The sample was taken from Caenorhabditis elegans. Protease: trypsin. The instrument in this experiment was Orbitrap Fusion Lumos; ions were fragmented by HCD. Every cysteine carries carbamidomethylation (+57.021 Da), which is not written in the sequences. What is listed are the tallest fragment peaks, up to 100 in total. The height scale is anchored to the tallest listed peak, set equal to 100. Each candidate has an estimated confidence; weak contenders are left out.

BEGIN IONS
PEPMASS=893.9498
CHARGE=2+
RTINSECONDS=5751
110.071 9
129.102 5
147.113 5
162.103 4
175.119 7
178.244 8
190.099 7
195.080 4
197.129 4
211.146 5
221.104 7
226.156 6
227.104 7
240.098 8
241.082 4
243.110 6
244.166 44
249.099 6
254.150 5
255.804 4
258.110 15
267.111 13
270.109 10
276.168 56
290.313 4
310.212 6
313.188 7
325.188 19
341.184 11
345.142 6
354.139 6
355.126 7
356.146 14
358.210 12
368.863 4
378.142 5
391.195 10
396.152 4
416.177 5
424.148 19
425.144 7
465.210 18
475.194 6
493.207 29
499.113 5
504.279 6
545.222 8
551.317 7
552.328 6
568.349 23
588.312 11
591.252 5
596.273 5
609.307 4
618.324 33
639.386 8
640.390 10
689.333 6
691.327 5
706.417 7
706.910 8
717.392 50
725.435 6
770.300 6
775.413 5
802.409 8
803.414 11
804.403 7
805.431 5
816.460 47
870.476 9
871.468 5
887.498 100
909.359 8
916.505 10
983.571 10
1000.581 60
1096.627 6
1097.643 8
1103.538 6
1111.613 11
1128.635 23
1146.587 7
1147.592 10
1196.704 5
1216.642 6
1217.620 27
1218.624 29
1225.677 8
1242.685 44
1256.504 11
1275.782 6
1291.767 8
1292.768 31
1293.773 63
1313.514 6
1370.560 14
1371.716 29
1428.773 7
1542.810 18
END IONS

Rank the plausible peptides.
ASEQENQLAVVNLDTR
Confidence: very high, 99%
Next best: -

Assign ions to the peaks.
175.119 = y1, 270.109 = b3-H2O, 276.168 = y2, 313.188 = int(QLA), 345.142 = int(SEQ), 391.195 = y3, 416.177 = b4, 504.279 = y4, 545.222 = b5, 618.324 = y5, 717.392 = y6, 770.300 = b7-NH3, 816.460 = y7, 870.476 = y8-NH3, 887.498 = y8, 1000.581 = y9, 1111.613 = y10-NH3, 1128.635 = y10, 1242.685 = y11, 1371.716 = y12